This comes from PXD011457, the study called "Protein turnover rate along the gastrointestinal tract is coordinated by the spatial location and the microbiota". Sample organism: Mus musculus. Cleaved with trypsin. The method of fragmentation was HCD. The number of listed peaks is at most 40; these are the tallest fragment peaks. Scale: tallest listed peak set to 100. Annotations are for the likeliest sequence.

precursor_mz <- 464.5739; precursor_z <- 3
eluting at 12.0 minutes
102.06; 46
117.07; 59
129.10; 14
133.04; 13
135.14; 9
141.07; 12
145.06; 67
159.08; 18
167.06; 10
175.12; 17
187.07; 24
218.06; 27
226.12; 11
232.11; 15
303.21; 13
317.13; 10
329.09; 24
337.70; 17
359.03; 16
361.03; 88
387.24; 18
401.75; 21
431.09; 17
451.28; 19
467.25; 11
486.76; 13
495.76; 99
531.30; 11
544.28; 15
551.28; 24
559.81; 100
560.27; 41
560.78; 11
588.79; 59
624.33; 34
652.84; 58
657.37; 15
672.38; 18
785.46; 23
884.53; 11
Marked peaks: 102.06 = E immonium; 117.07 = a(2); 129.10 = y(1)-18; 133.04 = C(cam) immonium; 145.06 = b(2); 303.21 = y(2); 317.13 = GC(cam)V internal; 401.75 = y(6)^2; 451.28 = y(7)^2; 531.30 = y(8)^2; 559.81 = y(9)^2; 624.33 = y(10)^2; 652.84 = y(11)^2; 672.38 = y(5)-17; 785.46 = y(6)-17; 884.53 = y(7)-17
Top hit: SGEGC(cam)VITRERK
Chance of being right: 0.98
Runners-up: none
Modifications: carbamidomethylation on C5 | Calculated mass: 1390.6987 Da | Error: +0.8 ppm | Intensity explained: 46% | Backbone bonds with an ion: 7 of 11 | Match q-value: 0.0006 | From protein: Acid ceramidase (Asah1, Q9WV54) | Location: 287-298 | Order taken from the database: I7-E10, R11-K12